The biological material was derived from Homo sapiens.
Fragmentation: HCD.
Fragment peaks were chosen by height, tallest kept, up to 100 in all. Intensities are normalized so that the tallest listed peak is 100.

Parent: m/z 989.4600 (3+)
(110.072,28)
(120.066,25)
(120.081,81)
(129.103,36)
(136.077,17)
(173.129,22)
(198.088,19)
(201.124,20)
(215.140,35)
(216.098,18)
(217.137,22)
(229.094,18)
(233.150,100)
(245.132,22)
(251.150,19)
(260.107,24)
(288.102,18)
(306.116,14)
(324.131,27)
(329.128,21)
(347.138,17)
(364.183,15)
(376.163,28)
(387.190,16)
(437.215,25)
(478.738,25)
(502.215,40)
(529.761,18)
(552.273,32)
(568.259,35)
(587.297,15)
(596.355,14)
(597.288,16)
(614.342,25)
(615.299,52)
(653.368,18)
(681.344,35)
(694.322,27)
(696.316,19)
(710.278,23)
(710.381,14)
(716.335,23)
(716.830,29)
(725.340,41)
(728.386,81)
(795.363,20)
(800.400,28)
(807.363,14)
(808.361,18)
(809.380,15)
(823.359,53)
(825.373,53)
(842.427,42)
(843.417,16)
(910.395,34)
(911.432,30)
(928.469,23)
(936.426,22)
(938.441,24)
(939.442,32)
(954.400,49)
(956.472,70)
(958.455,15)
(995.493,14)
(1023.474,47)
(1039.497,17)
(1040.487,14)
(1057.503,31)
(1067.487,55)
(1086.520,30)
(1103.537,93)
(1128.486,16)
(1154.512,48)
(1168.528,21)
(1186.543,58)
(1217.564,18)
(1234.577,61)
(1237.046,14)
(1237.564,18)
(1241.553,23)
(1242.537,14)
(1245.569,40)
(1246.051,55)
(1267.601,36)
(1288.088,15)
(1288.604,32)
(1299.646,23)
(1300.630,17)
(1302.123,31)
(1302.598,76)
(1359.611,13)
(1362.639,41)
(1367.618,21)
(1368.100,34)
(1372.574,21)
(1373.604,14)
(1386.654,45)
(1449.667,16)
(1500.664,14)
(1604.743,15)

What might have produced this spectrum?
KEEDLLNNFMQSMSIEEQGEHLMLT
Reliability: near certain

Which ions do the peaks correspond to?
120.066 y1
233.150 y2
614.342 y5
800.400 y7
928.469 y8
1057.503 y9
1186.543 y10
1386.654 y12
1604.743 y14
387.190 b3
502.215 b4
615.299 b5
728.386 b6
842.427 b7
956.472 b8
478.738 b8 2+
1103.537 b9
552.273 b9 2+
1234.577 b10
1362.639 b11
1449.667 b12
725.340 b12 2+
1245.569 b21 2+
1367.618 b23 2+
215.140 y2-H2O
911.432 y8-NH3
1039.497 y9-H2O
1040.487 y9-NH3
1168.528 y10-H2O
1500.664 y13-NH3
597.288 b5-H2O
710.381 b6-H2O
939.442 b8-NH3
1086.520 b9-NH3
1217.564 b10-NH3
716.335 b12-H2O 2+
716.830 b12-NH3 2+
825.373 b14-H2O 2+
1237.046 b21-NH3 2+
173.129 internal SI-CO
198.088 internal QS-H2O
201.124 internal SI
216.098 internal QS
217.137 internal LM-CO
229.094 internal NN
245.132 internal LM
251.150 internal HL
260.107 internal MQ
324.131 internal GEH
329.128 internal MQS-H2O
347.138 internal MQS
376.163 internal NNF
437.215 internal GEHL
110.072 immonium H
120.081 immonium F

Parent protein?
Protein FAM216A (FAM216A, Q8WUB2), residues 249 to 273.

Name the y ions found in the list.
y1, y2, y5, y7, y8, y9, y10, y12 and y14.

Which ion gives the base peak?
m/z 233.150, ion y2, the last 2 residues (LT), charge 1+.